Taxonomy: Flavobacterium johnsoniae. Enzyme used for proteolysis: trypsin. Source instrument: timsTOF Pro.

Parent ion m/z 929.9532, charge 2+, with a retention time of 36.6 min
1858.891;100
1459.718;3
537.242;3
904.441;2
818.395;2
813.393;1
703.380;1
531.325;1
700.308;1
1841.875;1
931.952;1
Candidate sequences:
- GAGDVHYLDLDGDGVISR (0.90)
Modifications: none
Formula: C79H123N23O29
Monoisotopic mass: 1857.8857 Da
Error: +3.3 ppm
Matched intensity: 97%
From protein: SusC-like TonB-dependent receptor (Fjoh_4814, A5FAF5)
Protein's organism: Flavobacterium johnsoniae
Measured neutral mass: 1857.892 Da
Specificity: one end was not made by the enzyme
Annotated peaks: {"precursor": 1858.891, "y13": 1459.718, "b6": 537.242, "y8": 818.395, "b8": 813.393, "y7": 703.380, "y5": 531.325, "b7": 700.308}